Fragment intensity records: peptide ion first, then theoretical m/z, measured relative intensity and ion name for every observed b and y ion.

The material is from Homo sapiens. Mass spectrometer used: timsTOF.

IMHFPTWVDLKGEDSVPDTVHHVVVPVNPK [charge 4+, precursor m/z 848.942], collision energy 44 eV
244.166 23 y2
358.208 22 y3
364.183 36 b6^2
382.191 80 b3
457.277 25 y4
529.259 19 b4
554.330 24 y5
563.330 12 y10^2
564.271 100 b9^2
612.864 17 y11^2
653.398 52 y6
663.388 22 y12^2
727.360 6 b6
752.466 47 y7
769.428 23 y14^2
777.892 35 b13^2
835.406 25 b14^2
851.535 33 y8
862.478 25 y16^2
913.439 14 b7
928.456 22 b16^2
984.513 24 y18^2
988.594 24 y9
1012.507 28 b8
1013.024 23 y19^2
1125.653 3 y10
1127.534 27 b9
1191.127 40 y22^2
1240.618 19 b10

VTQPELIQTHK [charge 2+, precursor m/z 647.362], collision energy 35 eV
329.182 81 b3
513.278 45 y4
555.277 38 b5
626.362 98 y5
739.446 38 y6
868.489 46 y7
909.504 54 b8
965.541 100 y8
1093.600 41 y9

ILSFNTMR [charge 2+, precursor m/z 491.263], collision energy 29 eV
306.159 48 y2
521.250 29 y4
575.319 88 b5
668.318 67 y5
868.435 100 y7

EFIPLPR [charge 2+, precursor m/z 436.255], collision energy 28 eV
272.172 56 y2
385.256 68 y3
482.309 100 y4
595.393 9 y5
742.461 36 y6

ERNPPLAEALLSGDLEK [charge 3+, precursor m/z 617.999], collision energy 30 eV
389.239 36 y3
400.194 75 b3
561.288 37 y5
648.320 47 y6
707.383 31 b6
761.404 49 y7
874.488 41 y8
907.463 100 b8
945.525 45 y9
978.500 43 b9

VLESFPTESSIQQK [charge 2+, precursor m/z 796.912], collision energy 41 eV
213.160 80 b2
342.202 47 b3
403.230 37 y3
429.234 56 b4
516.314 53 y4
576.303 21 b5
603.346 37 y5
690.378 42 y6
903.446 97 b8
920.468 20 y8
1017.521 100 y9
1164.589 56 y10
1190.594 8 b11
1251.622 36 y11

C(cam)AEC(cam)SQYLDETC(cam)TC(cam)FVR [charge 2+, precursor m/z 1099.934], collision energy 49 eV
421.256 30 y3
521.148 100 b4
581.286 50 y4
608.180 48 b5
682.334 41 y5
736.239 20 b6
842.365 34 y6
899.302 52 b7
943.412 40 y7
1012.386 28 b8
1187.482 38 y9
1256.456 50 b10
1300.566 22 y10
1591.688 26 y12

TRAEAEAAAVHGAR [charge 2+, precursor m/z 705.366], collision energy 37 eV
258.156 100 b2
303.178 99 y3
539.305 78 y5
681.379 15 y7
800.390 23 b8
881.459 66 y9
970.495 52 b10
1107.554 24 b11